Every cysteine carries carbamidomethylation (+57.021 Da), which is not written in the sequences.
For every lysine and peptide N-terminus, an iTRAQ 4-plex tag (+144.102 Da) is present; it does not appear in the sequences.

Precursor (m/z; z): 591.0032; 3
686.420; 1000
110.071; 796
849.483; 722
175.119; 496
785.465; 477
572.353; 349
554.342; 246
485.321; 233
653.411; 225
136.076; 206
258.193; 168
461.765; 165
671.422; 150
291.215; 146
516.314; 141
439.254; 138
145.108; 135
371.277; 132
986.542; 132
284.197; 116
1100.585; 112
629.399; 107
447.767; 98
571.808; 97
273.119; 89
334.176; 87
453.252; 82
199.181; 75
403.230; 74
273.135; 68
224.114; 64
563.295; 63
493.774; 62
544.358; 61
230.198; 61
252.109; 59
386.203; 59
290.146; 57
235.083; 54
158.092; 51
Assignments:
* 175.119 = y1+ +R
* 290.146 = y2+ +D
* 403.230 = y3+ +I
* 516.314 = y4+ +L
* 629.399 = y5+ +L
* 686.420 = y6+ +G
* 849.483 = y7+ +Y
* 986.542 = y8+ +H
* 493.774 = y8++
* 1100.585 = y9+ +N
* 258.193 = b1+ +L
* 371.277 = b2+ +I
* 485.321 = b3+ +N
* 572.353 = b4+ +S
* 671.422 = b5+ +V
* 785.465 = b6+ +N
* 461.765 = b7++ +H
* 571.808 = b9++ +YG
* 158.092 = y1-NH3+
* 273.119 = y2-NH3+
* 386.203 = y3-NH3+
* 554.342 = b4-H2O+
* 653.411 = b5-H2O+
* 453.252 = b7-NH3++
* 563.295 = b9-NH3++
* 230.198 = a1+
* 544.358 = a4+
* 224.114 = internal NH-CO
* 252.109 = internal NH
* 284.197 = internal GLL
* 334.176 = internal YGL
* 110.071 = Imm-H
* 136.076 = Imm-Y
* 145.108 = whole tag
Top hit: LINSVNHYGLLIDR - 0.99
Chemical formula: C77[13C]3H131N22[15N]O22
Mass error: -1.8 ppm
Explained intensity: 92%
Bond coverage: 13 of 13
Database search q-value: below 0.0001
Protein: Cytosolic 5'-nucleotidase 1B (Nt5c1b, Q91YE9)
Neutral mass: 1769.988 Da
Residues whose order the peaks leave open: none

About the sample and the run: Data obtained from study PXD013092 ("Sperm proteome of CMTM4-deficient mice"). Organism(s): Mus musculus. The sample: material: sperm; itraq mix: Cmtm4 knockout and wild type. The digesting enzyme was trypsin. What were the spectra measured on? Q Exactive.